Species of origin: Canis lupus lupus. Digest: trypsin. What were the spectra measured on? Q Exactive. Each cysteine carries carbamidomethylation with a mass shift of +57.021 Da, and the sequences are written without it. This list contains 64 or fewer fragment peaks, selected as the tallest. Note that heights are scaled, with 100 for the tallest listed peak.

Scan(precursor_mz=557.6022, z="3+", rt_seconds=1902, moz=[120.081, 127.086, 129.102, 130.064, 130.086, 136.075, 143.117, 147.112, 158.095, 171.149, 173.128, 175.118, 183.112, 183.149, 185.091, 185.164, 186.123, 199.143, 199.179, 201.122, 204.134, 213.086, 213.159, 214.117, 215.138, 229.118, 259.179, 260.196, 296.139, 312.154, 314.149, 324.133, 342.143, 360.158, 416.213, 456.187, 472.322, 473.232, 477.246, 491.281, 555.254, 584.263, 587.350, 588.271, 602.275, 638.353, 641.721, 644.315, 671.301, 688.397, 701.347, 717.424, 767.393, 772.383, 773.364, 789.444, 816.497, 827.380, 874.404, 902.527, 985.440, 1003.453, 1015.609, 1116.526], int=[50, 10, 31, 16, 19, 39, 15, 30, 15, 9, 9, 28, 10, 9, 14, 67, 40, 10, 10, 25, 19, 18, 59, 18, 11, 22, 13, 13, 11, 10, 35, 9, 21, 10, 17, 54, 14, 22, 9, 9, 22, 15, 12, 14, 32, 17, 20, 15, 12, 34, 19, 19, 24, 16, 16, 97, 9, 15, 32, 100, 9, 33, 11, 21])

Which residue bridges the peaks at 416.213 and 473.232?
The residue mass of glycine (G) is 57.021, which matches the gap of 57.019.

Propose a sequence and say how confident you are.
LDVEMPDVAVEGPDGK (firm, 99%)

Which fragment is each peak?
147.112 [y1] | 204.134 [y2] | 416.213 [y4] | 473.232 [y5] | 602.275 [y6] | 701.347 [y7] | 772.383 [y8] | 229.118 [b2] | 588.271 [b5] | 129.102 [y1-H2O] | 130.086 [y1-NH3] | 186.123 [y2-H2O] | 584.263 [y6-H2O] | 201.122 [a2]
Apparently also in the isolation window: VLITTDLLAR (2+), giving 175.118 [y1] | 213.159 [b2] | 472.322 [y4] | 587.350 [y5] | 688.397 [y6] | 789.444 [y7] | 902.527 [y8] | 1015.609 [y9]